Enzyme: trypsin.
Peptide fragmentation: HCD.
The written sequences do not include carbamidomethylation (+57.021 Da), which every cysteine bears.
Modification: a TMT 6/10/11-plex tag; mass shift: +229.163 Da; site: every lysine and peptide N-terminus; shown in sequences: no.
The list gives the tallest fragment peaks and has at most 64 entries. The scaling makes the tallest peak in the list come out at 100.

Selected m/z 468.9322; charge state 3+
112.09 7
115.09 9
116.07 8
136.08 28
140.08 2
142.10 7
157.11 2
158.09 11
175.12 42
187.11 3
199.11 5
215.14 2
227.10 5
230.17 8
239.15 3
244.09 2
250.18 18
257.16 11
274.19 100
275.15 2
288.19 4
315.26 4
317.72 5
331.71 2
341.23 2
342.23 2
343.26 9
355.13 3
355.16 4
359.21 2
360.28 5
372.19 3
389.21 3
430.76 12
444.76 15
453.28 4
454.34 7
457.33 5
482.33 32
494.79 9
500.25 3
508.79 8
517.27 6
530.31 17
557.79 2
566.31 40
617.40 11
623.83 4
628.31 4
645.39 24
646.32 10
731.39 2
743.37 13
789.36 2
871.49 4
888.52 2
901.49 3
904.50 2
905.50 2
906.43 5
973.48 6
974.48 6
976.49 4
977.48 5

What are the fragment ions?
y(1) at 175.12, y(2) at 274.19, y(3) at 389.21, y(4) at 517.27, y(5) at 646.32, y(6) at 743.37, y(6)^2 at 372.19, y(7) at 906.43, b(1) at 343.26, b(2)^2 at 250.18, b(3)^2 at 331.71, b(5) at 888.52, b(5)^2 at 444.76, b(6)^2 at 508.79, b(7)^2 at 566.31, y(1)-H2O at 157.11, y(1)-NH3 at 158.09, y(2)-NH3 at 257.16, y(4)-NH3 at 500.25, y(5)-H2O at 628.31, b(2)-NH3 at 482.33, b(3)-NH3 at 645.39, b(5)-NH3 at 871.49, b(7)-NH3^2 at 557.79, a(1) at 315.26, int PE-CO at 199.11, int PE at 227.10, int QD at 244.09, int PEQ at 355.16, imm R-NH3 at 112.09, imm Y at 136.08, cleaved tag at 230.17

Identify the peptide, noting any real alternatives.
#1 LRYPEQDVR	firm

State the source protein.
Methionine--tRNA ligase, mitochondrial (MetRS-m, Q9VFL5), residues 53 to 61.